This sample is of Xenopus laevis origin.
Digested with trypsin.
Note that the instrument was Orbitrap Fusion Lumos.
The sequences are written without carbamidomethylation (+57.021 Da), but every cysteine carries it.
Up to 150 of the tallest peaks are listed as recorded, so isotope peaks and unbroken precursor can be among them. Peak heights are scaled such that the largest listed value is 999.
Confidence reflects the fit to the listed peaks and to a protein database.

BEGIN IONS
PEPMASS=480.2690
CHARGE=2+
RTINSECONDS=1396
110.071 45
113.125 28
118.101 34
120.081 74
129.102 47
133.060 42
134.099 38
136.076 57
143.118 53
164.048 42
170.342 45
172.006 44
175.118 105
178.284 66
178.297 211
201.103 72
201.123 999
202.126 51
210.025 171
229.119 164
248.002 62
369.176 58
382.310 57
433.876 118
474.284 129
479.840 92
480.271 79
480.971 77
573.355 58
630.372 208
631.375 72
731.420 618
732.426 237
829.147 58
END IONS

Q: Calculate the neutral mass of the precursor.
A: In daltons, 958.523, from (m/z − 1.00728) × 2.

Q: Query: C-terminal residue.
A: R, that is, arginine.

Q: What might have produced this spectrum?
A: DITGVWLR
Assignment confidence: 0.99

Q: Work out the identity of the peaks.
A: y1 +R 175.118; y3 +WL 474.284; y4 +V 573.355; y5 +G 630.372; y6 +T 731.420; b2 +DI 229.119; b4-H2O 369.176; a2 201.123; precursor 2+ 480.271; a2 isotope 202.126; y5 isotope 631.375; y6 isotope 732.426

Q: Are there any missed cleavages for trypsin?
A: It has none.

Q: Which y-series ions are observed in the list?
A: y1, y3, y4, y5 and y6.

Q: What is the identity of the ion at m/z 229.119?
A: Assignment for m/z 229.119: b2, i.e. the first 2 residues (DI), charge 1+.

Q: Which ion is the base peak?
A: The peak at m/z 201.123 is the ion a2, which here means the first 2 residues (DI), charge 1+, minus CO.